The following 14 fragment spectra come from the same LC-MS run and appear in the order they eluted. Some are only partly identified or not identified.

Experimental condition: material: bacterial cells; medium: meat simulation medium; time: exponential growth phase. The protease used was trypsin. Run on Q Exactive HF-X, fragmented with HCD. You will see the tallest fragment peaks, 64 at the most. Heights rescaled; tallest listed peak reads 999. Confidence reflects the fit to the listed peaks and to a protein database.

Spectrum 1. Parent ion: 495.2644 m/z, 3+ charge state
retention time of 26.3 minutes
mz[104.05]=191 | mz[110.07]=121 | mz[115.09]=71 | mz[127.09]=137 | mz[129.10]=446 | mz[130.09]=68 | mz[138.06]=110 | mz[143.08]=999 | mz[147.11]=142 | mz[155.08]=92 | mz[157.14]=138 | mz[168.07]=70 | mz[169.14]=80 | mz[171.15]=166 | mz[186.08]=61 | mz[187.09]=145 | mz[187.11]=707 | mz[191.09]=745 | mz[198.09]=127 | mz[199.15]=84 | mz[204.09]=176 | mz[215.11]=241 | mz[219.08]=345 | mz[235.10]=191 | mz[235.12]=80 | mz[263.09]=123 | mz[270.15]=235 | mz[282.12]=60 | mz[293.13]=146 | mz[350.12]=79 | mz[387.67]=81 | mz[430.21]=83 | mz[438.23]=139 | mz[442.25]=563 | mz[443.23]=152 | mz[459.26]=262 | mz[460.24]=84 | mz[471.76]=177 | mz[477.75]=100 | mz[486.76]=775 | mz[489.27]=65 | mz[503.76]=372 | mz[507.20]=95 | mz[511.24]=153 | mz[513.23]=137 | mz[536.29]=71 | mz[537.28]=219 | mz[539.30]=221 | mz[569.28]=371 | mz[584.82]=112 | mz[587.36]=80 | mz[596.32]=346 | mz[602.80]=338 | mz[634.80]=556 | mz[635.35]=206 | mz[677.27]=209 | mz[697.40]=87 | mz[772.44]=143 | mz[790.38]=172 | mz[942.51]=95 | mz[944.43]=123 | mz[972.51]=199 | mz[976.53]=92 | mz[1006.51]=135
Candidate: DVTPVPHN[-17.0265]GSRPPK
How sure: 35%
Marked peaks: imm H = 110.07, y1-H2O = 129.10, y1-NH3 = 130.09, y1 = 147.11, a2 = 187.11, b2 = 215.11, y8^2 = 438.23, y9-H2O^2 = 477.75, y9^2 = 486.76, prec-H2O^3 = 489.27, y10^2 = 536.29, y11^2 = 584.82, y12^2 = 635.35, y9 = 972.51

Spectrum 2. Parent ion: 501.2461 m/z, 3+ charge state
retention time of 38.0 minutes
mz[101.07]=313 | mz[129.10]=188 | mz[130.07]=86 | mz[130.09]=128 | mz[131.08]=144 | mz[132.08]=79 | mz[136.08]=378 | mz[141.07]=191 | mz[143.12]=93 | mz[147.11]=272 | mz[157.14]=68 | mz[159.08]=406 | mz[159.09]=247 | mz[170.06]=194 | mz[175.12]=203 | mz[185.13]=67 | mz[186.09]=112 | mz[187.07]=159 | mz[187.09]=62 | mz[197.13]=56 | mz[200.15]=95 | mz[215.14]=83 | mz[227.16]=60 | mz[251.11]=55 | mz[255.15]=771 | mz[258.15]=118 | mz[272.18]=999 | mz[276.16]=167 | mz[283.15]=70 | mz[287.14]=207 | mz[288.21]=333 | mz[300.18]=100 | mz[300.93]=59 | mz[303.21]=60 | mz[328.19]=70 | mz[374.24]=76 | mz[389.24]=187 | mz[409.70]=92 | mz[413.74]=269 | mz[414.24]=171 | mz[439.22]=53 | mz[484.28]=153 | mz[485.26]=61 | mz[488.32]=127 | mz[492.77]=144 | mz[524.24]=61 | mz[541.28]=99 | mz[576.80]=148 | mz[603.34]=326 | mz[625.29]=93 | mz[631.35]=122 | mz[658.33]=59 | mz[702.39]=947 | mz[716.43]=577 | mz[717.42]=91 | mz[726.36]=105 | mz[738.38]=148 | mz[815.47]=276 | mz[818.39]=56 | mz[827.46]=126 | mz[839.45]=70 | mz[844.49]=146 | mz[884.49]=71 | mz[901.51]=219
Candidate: ADYANQLH[+57.0215]EDLR
How sure: 55%
Other possibilities: ADYANQLHED[+57.0215]LR (10%); ADYANQLHE[+57.0215]DLR (10%)
Marked peaks, assuming the first: imm Q = 101.07, imm Y = 136.08, a2 = 159.08, y1 = 175.12, b2 = 187.07, y2 = 288.21, y10^3 = 439.22, y8^2 = 541.28, y9^2 = 576.80, y10^2 = 658.33, y5 = 726.36, y6 = 839.45

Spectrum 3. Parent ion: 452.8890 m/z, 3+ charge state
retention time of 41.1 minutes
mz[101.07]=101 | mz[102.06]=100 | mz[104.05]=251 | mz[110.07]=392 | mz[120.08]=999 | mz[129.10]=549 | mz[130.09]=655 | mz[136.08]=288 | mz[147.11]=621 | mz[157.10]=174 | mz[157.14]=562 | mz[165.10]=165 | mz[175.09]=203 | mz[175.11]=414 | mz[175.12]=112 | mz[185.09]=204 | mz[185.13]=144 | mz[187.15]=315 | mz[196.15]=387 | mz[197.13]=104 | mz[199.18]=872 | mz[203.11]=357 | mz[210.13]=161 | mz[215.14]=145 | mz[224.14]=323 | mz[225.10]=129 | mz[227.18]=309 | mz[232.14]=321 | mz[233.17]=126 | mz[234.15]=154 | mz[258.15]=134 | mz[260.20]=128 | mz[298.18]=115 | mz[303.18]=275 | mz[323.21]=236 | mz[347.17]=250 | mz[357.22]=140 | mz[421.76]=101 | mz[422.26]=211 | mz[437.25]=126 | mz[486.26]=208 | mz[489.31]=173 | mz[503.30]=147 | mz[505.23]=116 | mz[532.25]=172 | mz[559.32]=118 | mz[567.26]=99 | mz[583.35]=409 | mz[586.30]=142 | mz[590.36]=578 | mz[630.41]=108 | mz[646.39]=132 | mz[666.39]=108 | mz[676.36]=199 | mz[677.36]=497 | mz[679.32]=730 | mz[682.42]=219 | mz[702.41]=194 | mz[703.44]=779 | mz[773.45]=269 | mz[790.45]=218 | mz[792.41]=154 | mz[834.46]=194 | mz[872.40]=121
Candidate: LFSHGFTGYN[+0.9840]GR
How sure: 80%
Marked peaks: imm H = 110.07, imm F = 120.08, imm Y = 136.08, y1 = 175.12, y2 = 232.14, a2 = 233.17, y3 = 347.17, y9^2 = 505.23, y5 = 567.26, y8 = 872.40

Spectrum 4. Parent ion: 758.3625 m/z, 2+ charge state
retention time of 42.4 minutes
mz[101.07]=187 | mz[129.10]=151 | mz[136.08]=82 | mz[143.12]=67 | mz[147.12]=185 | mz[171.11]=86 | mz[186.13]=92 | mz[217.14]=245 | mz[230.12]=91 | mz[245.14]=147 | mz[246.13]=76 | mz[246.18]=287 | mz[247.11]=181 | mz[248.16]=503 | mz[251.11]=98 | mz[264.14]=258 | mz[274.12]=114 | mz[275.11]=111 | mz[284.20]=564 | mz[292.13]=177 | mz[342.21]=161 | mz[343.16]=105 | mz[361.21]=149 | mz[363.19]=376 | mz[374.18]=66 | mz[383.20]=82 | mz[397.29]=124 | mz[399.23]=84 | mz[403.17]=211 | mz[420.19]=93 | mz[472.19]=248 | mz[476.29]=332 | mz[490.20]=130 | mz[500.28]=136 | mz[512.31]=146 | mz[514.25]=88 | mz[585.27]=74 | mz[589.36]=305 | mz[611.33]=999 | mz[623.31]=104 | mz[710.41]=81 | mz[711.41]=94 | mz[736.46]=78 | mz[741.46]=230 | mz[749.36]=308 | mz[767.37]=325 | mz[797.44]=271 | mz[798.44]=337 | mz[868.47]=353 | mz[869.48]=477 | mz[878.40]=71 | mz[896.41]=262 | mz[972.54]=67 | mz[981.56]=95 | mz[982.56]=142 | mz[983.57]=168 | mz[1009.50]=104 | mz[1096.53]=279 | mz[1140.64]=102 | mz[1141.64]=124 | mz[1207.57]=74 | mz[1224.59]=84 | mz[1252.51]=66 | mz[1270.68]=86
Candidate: QYQSLEGSFN[+0.9840]DVK
How sure: 98%
Chemical formula: C66H98N16O25; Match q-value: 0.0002
Marked peaks: a1 = 101.07, y1-H2O = 129.10, imm Y = 136.08, y1 = 147.12, y2 = 246.18, a2 = 264.14, b2-H2O = 274.12, b2-NH3 = 275.11, b2 = 292.13, y3 = 361.21, b3-NH3 = 403.17, b3 = 420.19, b4-NH3 = 490.20, y5 = 623.31, b6 = 749.36, y7 = 767.37, y8-H2O = 878.40, y8 = 896.41, y9 = 1009.50, y10 = 1096.53, y11-NH3 = 1207.57, y11 = 1224.59

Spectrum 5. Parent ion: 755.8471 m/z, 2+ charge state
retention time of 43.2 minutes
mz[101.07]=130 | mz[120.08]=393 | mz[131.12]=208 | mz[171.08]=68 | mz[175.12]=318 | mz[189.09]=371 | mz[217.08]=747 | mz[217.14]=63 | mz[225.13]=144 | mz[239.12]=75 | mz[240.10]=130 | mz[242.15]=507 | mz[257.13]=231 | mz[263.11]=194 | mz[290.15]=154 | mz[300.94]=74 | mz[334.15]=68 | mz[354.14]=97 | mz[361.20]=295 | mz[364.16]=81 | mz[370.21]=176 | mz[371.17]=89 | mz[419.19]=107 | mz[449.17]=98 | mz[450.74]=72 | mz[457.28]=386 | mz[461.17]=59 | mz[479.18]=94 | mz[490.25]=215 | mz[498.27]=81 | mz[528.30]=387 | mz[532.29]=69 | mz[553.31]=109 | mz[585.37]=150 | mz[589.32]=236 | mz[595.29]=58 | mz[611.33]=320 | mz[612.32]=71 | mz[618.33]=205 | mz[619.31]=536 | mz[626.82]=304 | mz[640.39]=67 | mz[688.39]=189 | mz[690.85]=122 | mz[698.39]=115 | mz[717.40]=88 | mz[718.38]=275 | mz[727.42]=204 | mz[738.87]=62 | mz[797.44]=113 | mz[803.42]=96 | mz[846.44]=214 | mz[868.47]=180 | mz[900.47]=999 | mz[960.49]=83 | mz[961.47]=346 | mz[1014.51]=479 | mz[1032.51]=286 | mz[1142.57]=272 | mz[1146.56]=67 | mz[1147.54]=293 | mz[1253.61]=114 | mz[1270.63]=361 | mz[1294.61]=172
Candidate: SEFDADQVSLQ[+0.9840]DR
How sure: 99%
Chemical formula: C62H95N17O27; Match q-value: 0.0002
Marked peaks: imm Q = 101.07, imm F = 120.08, y1 = 175.12, a2 = 189.09, b2 = 217.08, y2 = 290.15, internal FDA = 334.15, b3 = 364.16, y3 = 419.19, internal FDAD = 449.17, b4-H2O = 461.17, b4 = 479.18, y5 = 619.31, y6 = 718.38, y7 = 846.44, y8 = 961.47, y9 = 1032.51, y10 = 1147.54, y11 = 1294.61

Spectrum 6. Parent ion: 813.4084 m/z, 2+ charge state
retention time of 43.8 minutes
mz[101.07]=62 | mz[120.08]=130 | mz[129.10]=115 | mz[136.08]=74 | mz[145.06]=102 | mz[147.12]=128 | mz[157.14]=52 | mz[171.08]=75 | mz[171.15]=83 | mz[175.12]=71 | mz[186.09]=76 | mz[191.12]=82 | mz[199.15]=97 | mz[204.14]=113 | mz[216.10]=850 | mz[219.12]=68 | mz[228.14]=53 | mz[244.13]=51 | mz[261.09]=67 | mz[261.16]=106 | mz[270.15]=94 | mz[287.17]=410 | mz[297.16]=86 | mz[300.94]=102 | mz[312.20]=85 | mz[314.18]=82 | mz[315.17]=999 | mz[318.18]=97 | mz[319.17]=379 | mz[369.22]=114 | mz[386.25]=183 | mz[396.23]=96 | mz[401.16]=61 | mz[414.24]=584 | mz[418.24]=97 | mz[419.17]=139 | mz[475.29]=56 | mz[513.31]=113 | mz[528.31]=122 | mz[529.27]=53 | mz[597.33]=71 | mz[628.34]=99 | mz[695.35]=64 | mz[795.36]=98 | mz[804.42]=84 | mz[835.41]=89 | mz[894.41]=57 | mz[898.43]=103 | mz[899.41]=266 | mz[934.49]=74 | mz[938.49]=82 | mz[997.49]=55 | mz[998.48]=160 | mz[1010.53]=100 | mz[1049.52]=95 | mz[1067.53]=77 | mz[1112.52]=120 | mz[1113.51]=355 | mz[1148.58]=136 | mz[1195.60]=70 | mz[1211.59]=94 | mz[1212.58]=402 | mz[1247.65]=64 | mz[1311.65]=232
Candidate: SGAVVVDVGM[+15.9949]NYVN[+0.9840]GK
How sure: 98%
Chemical formula: C69H112N18O25S; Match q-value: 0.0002
Marked peaks: y1-H2O = 129.10, imm Y = 136.08, b2 = 145.06, y1 = 147.12, internal VV-CO = 171.15, internal VV = 199.15, y2 = 204.14, b3 = 216.10, internal GAV = 228.14, a4 = 287.17, b4-H2O = 297.16, internal VVD = 314.18, b4 = 315.17, y3 = 319.17, a5 = 386.25, b5-H2O = 396.23, b5 = 414.24, y4 = 418.24, internal DVGM[+15.9949] = 419.17, b6 = 513.31, b7 = 628.34, y6 = 695.35, y8-CH4SO = 835.41, y8 = 899.41, y9 = 998.48, y10 = 1113.51, y11-CH4SO = 1148.58, y11 = 1212.58, y12-CH4SO = 1247.65, y12 = 1311.65

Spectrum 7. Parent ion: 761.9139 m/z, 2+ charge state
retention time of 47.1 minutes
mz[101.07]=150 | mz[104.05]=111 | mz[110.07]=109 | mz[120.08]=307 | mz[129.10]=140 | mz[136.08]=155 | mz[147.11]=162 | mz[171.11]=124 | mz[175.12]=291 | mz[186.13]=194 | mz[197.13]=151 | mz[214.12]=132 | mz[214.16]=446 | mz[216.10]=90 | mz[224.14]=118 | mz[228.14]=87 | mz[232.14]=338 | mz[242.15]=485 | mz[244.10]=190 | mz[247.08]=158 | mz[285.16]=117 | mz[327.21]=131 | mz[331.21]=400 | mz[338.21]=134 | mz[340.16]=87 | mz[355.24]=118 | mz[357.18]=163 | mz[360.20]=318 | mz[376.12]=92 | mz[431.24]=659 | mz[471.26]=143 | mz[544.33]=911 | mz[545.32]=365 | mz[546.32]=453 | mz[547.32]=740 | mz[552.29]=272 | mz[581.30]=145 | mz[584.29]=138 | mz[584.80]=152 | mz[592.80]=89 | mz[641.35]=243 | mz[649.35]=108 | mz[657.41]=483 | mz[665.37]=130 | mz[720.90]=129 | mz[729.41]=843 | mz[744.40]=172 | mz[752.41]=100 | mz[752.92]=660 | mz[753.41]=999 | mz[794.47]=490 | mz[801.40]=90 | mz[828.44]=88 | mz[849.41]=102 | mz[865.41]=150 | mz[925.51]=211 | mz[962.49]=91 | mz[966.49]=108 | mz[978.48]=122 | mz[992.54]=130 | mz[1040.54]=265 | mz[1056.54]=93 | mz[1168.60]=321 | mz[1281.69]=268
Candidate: QIIQDMHILAQGR
How sure: 90%
Chemical formula: C65H111N21O19S; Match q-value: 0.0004
Marked peaks: a1 = 101.07, imm M = 104.05, imm H = 110.07, y1 = 175.12, a2 = 214.16, internal QD-CO = 216.10, b2-H2O = 224.14, y2 = 232.14, b2 = 242.15, internal QD = 244.10, internal DM = 247.08, b3-NH3 = 338.21, b3 = 355.24, internal IQD = 357.18, y3 = 360.20, y4 = 431.24, y5 = 544.33, b5-NH3 = 581.30, y10^2 = 584.80, y11^2 = 641.35, y6 = 657.41, prec-H2O^2 = 752.92, prec-NH3^2 = 753.41, y7 = 794.47, b7-NH3 = 849.41, y8 = 925.51, b8-NH3 = 962.49, y9 = 1040.54, y10 = 1168.60, y11 = 1281.69

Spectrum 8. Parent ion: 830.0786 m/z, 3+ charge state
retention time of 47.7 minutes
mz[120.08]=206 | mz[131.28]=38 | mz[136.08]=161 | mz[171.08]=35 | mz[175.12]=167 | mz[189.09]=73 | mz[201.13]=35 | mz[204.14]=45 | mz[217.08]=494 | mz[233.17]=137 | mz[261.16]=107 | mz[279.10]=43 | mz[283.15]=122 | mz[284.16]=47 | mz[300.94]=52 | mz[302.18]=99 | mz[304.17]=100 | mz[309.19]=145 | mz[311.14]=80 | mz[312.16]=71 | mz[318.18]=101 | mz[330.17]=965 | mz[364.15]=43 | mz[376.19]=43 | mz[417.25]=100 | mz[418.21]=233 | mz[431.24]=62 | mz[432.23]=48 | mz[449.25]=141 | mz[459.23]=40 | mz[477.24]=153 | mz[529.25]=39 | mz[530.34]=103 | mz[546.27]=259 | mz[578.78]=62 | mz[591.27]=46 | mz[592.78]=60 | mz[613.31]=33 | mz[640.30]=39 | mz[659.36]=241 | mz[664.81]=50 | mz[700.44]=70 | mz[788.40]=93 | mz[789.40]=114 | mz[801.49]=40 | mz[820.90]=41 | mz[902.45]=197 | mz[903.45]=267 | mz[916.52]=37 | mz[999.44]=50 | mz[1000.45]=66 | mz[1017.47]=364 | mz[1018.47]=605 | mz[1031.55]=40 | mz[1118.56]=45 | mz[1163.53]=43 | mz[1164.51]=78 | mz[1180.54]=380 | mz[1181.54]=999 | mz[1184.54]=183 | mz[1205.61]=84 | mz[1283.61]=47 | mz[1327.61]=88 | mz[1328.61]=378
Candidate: YDSIHGTLN[-17.0265]AEVSSDDTGIIVNGK
How sure: 35%
Marked peaks: imm Y = 136.08, y2 = 204.14, b2 = 279.10, y3 = 318.18, y4 = 417.25, y5 = 530.34, b11^2 = 592.78, y7 = 700.44, y8 = 801.49, y9 = 916.52, y10 = 1031.55, b11 = 1184.54, y12 = 1205.61, b12 = 1283.61

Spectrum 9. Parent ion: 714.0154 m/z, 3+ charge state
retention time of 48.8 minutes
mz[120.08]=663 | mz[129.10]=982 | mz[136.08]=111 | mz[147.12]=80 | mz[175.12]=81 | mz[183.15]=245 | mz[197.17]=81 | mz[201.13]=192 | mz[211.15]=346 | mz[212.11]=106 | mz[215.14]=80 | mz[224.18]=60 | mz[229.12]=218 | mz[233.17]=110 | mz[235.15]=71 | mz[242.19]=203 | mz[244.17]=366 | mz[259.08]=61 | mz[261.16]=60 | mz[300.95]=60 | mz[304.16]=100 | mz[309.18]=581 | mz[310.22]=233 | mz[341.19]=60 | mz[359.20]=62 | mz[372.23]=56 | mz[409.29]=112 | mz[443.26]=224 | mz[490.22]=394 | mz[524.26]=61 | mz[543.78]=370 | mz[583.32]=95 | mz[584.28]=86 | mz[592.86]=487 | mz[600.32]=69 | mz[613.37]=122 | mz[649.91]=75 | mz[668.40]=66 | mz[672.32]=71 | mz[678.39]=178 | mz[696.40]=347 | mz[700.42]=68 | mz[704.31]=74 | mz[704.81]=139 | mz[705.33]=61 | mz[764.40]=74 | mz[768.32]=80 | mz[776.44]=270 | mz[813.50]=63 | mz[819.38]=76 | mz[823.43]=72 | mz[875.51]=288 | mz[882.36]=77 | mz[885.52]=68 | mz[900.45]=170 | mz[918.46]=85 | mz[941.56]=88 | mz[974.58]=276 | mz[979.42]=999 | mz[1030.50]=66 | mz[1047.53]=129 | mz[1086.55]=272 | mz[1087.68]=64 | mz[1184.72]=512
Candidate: DLNKDTVNFIPNYDGEER as its M+1 isotope
How sure: 99%
Chemical formula: C92H139N25O34; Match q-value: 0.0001
Marked peaks: imm F = 120.08, imm Y = 136.08, y1 = 175.12, a2 = 201.13, b2 = 229.12, y2 = 304.16, y4 = 490.22, b9^2 = 524.26, y6 = 768.32, y7 = 882.36, b8 = 900.45, y8 = 979.42, b9-NH3 = 1030.50, b9 = 1047.53

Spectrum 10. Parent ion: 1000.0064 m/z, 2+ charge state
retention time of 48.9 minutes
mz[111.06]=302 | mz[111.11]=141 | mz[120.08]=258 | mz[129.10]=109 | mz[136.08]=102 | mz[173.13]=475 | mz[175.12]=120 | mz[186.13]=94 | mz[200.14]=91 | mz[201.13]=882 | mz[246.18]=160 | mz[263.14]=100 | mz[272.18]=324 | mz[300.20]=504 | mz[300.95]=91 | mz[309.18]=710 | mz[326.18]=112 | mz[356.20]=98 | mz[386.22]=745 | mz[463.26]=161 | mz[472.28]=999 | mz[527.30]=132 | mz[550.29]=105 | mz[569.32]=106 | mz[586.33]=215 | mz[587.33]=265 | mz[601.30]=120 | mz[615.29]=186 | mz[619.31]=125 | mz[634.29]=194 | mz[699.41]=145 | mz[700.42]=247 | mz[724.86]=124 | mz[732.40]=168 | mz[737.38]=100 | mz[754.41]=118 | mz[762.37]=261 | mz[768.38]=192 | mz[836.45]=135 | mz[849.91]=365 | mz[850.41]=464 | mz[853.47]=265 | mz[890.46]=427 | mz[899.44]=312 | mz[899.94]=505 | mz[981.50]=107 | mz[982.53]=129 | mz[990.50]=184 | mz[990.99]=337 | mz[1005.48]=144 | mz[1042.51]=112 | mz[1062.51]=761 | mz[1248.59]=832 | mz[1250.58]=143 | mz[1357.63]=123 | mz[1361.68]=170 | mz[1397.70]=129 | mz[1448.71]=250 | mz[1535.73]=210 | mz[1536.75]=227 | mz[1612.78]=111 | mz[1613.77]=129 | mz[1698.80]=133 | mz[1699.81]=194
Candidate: TVVYSSLWGDKFNDNPR as its M+1 isotope
How sure: 99%
Chemical formula: C90H132N24O28; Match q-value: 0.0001
Marked peaks: imm F = 120.08, imm Y = 136.08, a2 = 173.13, y1 = 175.12, b2 = 201.13, internal VY = 263.14, y2 = 272.18, b3 = 300.20, y3 = 386.22, b4 = 463.26, b5 = 550.29, y5 = 615.29, b6-H2O = 619.31, y12^2 = 724.86, b7-H2O = 732.40, y6 = 762.37, y13^2 = 768.38, y14^2 = 849.91, y14^2 M+1 = 850.41, y7 = 890.46, y15^2 = 899.44, y15^2 M+1 = 899.94, prec-H2O^2 = 990.50, prec-NH3^2 = 990.99, y8 = 1005.48, y9 = 1062.51, y10 = 1248.59, y11 = 1361.68, y12 = 1448.71, y13 = 1535.73, y13 M+1 = 1536.75, b14 = 1612.78, b14 M+1 = 1613.77, y14 = 1698.80, y14 M+1 = 1699.81

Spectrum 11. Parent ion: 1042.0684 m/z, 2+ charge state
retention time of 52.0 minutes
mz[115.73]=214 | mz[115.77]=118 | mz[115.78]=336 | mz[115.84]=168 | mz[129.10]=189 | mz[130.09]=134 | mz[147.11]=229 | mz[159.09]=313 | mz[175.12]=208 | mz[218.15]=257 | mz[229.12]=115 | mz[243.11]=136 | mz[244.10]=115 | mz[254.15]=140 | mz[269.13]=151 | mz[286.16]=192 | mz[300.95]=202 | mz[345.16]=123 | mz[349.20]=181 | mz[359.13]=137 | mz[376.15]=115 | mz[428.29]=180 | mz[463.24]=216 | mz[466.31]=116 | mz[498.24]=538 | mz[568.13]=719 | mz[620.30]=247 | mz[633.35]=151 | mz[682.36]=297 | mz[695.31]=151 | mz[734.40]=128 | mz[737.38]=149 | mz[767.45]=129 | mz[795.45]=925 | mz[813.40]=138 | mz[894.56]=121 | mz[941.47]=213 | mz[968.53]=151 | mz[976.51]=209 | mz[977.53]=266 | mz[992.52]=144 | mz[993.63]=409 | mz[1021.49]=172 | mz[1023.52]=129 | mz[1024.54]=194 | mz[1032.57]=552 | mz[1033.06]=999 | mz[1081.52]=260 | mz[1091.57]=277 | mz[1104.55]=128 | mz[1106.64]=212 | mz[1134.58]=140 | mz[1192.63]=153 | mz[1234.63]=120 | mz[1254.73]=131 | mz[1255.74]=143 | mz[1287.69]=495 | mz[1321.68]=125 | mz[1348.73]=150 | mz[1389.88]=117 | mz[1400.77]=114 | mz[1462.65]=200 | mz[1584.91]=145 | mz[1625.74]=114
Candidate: ERPDAILPTLGGQTGLNMAK as its M+1 isotope
How sure: 99%
Chemical formula: C89H152N26O29S; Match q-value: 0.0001
Marked peaks: y1-H2O = 129.10, y1-NH3 = 130.09, y1 = 147.11, y2 = 218.15, internal GGQ = 243.11, b2-NH3 = 269.13, b2 = 286.16, y3 = 349.20, y4 = 463.24, b4 = 498.24, y6 = 633.35, b6 = 682.36, y7 = 734.40, a7 = 767.45, b7 = 795.45, y19-NH3^2 = 968.53, y10 = 976.51, prec-H2O^2 = 1032.57, prec-NH3^2 = 1033.06, b10 = 1106.64, y13 = 1287.69, b13 = 1348.73, y14 = 1400.77, y16 = 1584.91

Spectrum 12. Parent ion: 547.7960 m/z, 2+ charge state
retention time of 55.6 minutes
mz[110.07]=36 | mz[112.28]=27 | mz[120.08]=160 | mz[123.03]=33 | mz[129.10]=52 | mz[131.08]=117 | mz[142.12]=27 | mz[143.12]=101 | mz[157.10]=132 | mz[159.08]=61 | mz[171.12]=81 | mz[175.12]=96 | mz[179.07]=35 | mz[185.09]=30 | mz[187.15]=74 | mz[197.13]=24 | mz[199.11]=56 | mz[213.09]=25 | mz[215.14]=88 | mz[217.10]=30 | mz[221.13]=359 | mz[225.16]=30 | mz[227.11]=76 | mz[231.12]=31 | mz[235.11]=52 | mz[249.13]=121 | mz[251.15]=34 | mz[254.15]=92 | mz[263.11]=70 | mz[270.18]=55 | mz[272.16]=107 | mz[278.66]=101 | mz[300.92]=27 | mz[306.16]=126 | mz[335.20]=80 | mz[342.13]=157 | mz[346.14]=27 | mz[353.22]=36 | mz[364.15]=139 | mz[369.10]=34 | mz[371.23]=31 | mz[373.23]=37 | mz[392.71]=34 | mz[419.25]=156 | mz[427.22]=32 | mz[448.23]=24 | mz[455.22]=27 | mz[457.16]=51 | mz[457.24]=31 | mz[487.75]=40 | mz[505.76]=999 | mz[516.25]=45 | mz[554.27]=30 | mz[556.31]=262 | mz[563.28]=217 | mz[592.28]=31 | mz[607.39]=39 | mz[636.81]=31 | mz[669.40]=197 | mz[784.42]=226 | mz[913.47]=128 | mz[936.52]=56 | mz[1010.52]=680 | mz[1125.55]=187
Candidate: none found

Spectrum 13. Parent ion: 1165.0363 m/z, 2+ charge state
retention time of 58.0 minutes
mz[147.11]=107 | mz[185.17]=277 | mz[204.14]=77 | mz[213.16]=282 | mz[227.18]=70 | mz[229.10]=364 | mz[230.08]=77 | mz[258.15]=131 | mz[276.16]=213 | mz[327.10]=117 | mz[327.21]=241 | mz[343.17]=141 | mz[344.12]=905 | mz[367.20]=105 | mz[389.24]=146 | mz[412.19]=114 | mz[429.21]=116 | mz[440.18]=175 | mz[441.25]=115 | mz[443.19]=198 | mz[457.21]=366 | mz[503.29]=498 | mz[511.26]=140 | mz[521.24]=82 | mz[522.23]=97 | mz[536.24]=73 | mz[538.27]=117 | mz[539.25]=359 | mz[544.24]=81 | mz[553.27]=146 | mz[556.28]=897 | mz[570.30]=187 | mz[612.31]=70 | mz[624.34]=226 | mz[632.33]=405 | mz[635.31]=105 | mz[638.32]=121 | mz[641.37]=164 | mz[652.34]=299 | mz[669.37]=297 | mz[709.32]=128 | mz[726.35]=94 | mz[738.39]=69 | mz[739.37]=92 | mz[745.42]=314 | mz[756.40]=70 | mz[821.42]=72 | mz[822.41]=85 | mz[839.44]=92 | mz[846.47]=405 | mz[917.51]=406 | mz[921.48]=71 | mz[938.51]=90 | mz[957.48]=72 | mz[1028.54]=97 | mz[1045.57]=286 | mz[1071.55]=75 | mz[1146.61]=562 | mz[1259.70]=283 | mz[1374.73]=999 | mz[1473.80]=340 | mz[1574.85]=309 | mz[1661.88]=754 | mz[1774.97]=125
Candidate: ILNDDEFM[+15.9949]ETFGYVGDVYGK as its M+1 isotope
How sure: 70%
Marked peaks: y1 = 147.11, y2 = 204.14, b2 = 227.18, y3 = 367.20, b5-H2O = 553.27, y6 = 638.32, y9 = 957.48

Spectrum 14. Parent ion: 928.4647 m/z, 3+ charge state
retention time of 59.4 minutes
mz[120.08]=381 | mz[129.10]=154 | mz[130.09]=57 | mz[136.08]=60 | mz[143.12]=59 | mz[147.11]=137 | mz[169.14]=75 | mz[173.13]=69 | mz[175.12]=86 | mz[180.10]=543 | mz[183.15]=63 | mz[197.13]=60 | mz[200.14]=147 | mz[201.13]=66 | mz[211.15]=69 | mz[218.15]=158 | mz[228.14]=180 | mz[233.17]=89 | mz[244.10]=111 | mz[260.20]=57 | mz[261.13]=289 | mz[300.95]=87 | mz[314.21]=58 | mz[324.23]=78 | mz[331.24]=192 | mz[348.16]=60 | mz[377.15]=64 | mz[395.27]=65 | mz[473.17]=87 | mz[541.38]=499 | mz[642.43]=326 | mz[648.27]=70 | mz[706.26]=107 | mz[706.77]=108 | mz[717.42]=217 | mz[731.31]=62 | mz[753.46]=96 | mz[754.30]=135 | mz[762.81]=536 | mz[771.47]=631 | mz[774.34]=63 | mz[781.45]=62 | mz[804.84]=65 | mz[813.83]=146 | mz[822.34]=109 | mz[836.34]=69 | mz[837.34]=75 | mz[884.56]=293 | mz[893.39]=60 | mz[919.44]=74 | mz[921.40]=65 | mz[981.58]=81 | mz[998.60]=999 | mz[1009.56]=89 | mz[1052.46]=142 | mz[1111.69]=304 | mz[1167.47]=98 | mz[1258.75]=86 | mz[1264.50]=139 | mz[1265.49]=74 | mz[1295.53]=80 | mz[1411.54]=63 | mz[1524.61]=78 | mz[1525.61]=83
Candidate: IM[+15.9949]SSAMHFMDQNDFINIETPILAK as its M+1 isotope
How sure: 99%
Chemical formula: C122H192N30O38S3; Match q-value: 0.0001
Marked peaks: imm F = 120.08, y1-H2O = 129.10, y1-NH3 = 130.09, y1 = 147.11, internal PI-CO = 183.15, b2-CH4SO = 197.13, y2-H2O = 200.14, y2-NH3 = 201.13, internal PI = 211.15, y2 = 218.15, internal IN = 228.14, b2 = 261.13, y3-NH3 = 314.21, internal PIL = 324.23, y3 = 331.24, b3 = 348.16, internal NDF = 377.15, internal PILA = 395.27, internal DQND = 473.17, y5 = 541.38, y6 = 642.43, b11^2 = 648.27, y7-H2O = 753.46, b13-NH3^2 = 754.30, b13^2 = 762.81, y7 = 771.47, b7 = 774.34, b14^2 = 836.34, y8 = 884.56, b8 = 921.40, y9-NH3 = 981.58, y9 = 998.60, b9 = 1052.46, y10 = 1111.69, b10 = 1167.47, y11 = 1258.75, b11 = 1295.53, b13 = 1524.61, b13 M+1 = 1525.61